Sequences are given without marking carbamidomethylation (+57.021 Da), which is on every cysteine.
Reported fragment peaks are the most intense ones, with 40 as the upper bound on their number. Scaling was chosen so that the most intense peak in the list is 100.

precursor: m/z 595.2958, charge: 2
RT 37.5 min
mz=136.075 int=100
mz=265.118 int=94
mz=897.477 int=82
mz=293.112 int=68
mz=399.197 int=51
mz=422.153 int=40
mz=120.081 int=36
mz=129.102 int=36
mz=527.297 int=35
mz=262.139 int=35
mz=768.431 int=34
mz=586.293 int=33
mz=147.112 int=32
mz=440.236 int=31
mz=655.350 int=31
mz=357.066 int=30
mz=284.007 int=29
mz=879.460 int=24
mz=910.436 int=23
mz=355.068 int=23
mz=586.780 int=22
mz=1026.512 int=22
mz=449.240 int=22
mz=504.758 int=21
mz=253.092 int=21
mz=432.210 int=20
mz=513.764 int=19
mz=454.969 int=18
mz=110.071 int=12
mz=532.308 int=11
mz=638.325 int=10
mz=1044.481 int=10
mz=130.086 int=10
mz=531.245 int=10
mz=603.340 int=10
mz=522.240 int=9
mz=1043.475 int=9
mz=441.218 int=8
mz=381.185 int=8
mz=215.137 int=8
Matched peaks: 147.112 (y1) | 262.139 (y2) | 399.197 (y3) | 527.297 (y4) | 655.350 (y5) | 768.431 (y6) | 897.477 (y7) | 449.240 (y7²⁺) | 1026.512 (y8) | 513.764 (y8²⁺) | 293.112 (b2) | 422.153 (b3) | 1043.475 (b8) | 522.240 (b8²⁺) | 129.102 (y1-H2O) | 130.086 (y1-NH3) | 381.185 (y3-H2O) | 638.325 (y5-NH3) | 879.460 (y7-H2O) | 440.236 (y7-H2O²⁺) | 504.758 (y8-H2O²⁺) | 910.436 (b7-H2O) | 265.118 (a2) | 586.293 (precursor-H2O²⁺) | 586.780 (precursor-NH3²⁺) | 253.092 (int. HD) | 110.071 (H immonium) | 136.075 (Y immonium) | 1044.481 (b8 M+1)
Best hit: YEELQKHDK (almost certain, 99%)
Chemical formula: C52H80N14O18; Calculated monoisotopic mass: 1188.5775 Da; Error: -0.4 ppm; Source protein: Bis(5'-adenosyl)-triphosphatase (FHIT, P49789); Protein positions: 114-122; Protein's organism: Homo sapiens

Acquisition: Sampled organism(s): Homo sapiens. Fragmentation: HCD.